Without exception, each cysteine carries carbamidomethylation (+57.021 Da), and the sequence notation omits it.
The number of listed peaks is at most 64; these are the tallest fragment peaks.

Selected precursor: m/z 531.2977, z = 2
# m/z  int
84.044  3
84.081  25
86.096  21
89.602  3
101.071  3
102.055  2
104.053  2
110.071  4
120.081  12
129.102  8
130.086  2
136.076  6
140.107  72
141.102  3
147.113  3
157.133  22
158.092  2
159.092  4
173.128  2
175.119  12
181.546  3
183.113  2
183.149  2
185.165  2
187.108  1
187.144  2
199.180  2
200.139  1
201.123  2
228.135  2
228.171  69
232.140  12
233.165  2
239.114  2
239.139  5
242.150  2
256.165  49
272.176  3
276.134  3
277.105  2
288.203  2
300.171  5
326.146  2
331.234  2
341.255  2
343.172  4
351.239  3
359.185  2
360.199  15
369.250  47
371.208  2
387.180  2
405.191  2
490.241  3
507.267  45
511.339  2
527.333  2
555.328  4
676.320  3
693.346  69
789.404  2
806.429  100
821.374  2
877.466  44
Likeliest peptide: K(+56.03)ALWFQGR (confidence 90%)
PTMs: propionylation on K1
Share of listed intensity explained: 77%
Protein match: Matrin-3 (MATR3, P43243)
Residues: 555-562
Species: Homo sapiens
Observed mass: 1060.581 Da
Assigned peaks: 84.044 immonium Q-NH3; 86.096 immonium L/I; 101.071 immonium Q; 120.081 immonium F; 157.133 a1; 158.092 y1-NH3; 159.092 immonium W; 175.119 y1; 228.171 a2; 232.140 y2; 239.139 b2-NH3; 256.165 b2; 272.176 int(LW-CO); 276.134 int(FQ); 300.171 int(LW); 341.255 a3; 343.172 y3-NH3; 351.239 b3-H2O; 360.199 y3; 369.250 b3; 371.208 int(ALW); 490.241 y4-NH3; 507.267 y4; 527.333 a4; 555.328 b4; 676.320 y5-NH3; 693.346 y5; 789.404 y6-NH3; 806.429 y6; 877.466 y7

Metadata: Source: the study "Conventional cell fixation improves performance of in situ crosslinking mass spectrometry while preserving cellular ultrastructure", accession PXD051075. Species listed for the study: Escherichia coli and Homo sapiens. Proteolytic enzyme: trypsin. Fragment spectra were generated by HCD and measured on Orbitrap Eclipse.